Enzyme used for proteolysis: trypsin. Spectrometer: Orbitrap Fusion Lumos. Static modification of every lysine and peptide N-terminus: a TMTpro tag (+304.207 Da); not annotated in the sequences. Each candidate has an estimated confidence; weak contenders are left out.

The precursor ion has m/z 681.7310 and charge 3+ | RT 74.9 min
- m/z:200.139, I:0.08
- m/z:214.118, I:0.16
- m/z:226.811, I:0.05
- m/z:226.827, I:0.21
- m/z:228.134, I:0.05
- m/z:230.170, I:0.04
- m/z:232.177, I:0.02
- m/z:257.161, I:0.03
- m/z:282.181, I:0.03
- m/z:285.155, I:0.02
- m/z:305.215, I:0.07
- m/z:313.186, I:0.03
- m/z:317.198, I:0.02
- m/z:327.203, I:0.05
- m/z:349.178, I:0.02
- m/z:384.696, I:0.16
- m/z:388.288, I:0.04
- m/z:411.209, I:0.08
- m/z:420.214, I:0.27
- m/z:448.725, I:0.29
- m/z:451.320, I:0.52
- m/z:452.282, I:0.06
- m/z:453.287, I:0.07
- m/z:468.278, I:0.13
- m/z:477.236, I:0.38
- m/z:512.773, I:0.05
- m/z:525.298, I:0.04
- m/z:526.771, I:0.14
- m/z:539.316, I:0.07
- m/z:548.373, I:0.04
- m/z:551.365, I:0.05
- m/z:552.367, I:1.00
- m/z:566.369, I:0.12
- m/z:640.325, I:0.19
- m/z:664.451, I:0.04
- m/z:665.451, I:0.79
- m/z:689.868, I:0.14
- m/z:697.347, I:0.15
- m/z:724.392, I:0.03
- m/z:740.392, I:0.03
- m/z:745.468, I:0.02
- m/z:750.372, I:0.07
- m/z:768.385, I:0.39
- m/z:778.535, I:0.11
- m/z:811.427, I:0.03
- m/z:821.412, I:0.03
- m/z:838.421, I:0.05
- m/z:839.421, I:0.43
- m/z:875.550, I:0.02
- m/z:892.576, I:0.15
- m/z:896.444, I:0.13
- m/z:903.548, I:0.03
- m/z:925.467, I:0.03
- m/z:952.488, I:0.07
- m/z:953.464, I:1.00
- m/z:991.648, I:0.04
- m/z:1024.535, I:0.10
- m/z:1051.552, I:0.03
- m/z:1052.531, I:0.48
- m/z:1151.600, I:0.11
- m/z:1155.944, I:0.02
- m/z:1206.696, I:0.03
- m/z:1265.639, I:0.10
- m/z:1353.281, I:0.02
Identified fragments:
451.320,y(1)
552.367,y(2)
665.451,y(3)
778.535,y(4)
892.576,y(5)
991.648,y(6)
468.278,b(1)
525.298,b(2)
640.325,b(3)
697.347,b(4)
768.385,b(5)
839.421,b(6)
896.444,b(7)
953.464,b(8)
1052.531,b(9)
1151.600,b(10)
1265.639,b(11)
875.550,y(5)-NH3
750.372,b(5)-H2O
821.412,b(6)-H2O
740.392,a(5)
811.427,a(6)
925.467,a(8)
1024.535,a(9)
200.139,NI-CO internal
214.118,VN internal
228.134,NI internal
285.155,AGGV internal
313.186,VVN internal
327.203,VNI internal
305.215,cleaved tag
Sequences that fit:
- YGN(+0.98)GAAGGVVNIITK	99%
Elemental formula: C79[13C]14H153N19[15N]4O27
Share of listed intensity explained: 71%
Measured neutral mass: 2042.171 Da